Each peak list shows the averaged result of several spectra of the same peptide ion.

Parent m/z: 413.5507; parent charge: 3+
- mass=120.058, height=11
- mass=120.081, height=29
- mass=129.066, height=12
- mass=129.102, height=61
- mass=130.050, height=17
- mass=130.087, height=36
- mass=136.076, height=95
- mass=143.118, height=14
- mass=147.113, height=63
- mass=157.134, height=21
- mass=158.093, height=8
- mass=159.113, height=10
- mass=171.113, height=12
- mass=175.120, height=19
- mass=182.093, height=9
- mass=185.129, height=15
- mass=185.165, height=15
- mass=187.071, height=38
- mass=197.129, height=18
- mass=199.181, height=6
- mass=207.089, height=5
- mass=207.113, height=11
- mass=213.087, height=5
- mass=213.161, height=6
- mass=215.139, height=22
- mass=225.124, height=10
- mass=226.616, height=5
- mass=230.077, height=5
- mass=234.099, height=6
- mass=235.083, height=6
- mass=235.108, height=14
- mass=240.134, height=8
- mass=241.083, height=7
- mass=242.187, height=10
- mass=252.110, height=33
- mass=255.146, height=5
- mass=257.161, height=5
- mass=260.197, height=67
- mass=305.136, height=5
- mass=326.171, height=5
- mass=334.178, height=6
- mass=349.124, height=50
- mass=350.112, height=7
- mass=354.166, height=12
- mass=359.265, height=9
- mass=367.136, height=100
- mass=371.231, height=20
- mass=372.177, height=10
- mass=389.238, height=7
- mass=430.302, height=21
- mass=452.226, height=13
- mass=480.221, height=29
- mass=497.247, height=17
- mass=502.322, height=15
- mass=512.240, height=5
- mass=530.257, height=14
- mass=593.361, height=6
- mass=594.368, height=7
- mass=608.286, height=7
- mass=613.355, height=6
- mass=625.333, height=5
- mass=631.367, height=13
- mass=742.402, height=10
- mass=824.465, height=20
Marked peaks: 147.113 y1 +K | 260.197 y2 +L | 389.238 y3 +E | 502.322 y4 +L | 631.367 y5 +E | 252.110 b2 +HN | 367.136 b3 +D | 480.221 b4 +L | 608.286 b5 +Q | 129.102 y1-H2O | 130.087 y1-NH3 | 242.187 y2-H2O | 371.231 y3-H2O | 613.355 y5-H2O | 742.402 y6-NH3 | 234.099 b2-H2O | 235.083 b2-NH3 | 349.124 b3-H2O | 350.112 b3-NH3 | 452.226 a4 | 230.077 int(ND) | 354.166 int(ELE-H2O) | 372.177 int(ELE)
Proposed sequence: HNDLQELELK, confident
PTMs: none

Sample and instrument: The sample originates from Escherichia coli. Precursor fragmentation: HCD.